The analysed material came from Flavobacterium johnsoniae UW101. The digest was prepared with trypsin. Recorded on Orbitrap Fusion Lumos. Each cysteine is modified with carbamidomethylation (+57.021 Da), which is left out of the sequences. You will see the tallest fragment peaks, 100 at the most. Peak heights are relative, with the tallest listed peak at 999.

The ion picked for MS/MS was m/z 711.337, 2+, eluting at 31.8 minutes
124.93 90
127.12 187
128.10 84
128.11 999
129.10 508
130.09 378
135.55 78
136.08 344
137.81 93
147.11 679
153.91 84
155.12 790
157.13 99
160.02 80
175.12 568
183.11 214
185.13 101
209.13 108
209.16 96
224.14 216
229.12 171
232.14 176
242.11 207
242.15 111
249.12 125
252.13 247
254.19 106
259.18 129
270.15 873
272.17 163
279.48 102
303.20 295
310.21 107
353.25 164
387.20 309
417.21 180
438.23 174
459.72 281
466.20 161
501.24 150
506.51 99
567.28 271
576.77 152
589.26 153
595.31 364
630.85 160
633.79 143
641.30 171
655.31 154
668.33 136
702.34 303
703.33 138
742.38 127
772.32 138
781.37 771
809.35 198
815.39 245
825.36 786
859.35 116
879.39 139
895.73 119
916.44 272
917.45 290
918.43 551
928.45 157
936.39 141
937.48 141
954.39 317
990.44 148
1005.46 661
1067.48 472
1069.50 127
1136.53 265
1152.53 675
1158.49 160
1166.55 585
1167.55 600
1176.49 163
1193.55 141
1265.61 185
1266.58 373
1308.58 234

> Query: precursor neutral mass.
Mass (neutral) 1420.659 Da, computed as (m/z − 1.00728) × 2.

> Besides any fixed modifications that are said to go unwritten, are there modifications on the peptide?
Yes. To report: acetylation on the N-terminus.

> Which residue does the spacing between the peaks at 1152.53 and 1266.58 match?
Between the peaks lies a gap of 114.05, matching asparagine (N), for which the residue mass is 114.04.

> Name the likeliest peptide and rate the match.
* (ac)-INFSHADYEGVK, 85%
* other, 15%

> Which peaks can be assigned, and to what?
{"128.11": "a1", "270.15": "b2", "781.37": "y7", "147.11": "y1", "1152.53": "y10", "1005.46": "y9", "918.43": "y8", "129.10": "y1-H2O", "130.09": "y1-NH3", "1266.58": "y11", "595.31": "y5", "136.08": "Imm-Y", "303.20": "y3", "459.72": "y8 2+", "252.13": "b2-H2O", "809.35": "b7-H2O", "417.21": "b3", "641.30": "b5", "1176.49": "b10", "1158.49": "b10-H2O", "576.77": "y10 2+", "990.44": "b8", "633.79": "y11 2+", "242.15": "a2"}

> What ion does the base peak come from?
m/z 128.11 is due to a1, that is, the first residue (I), charge 1+, minus CO.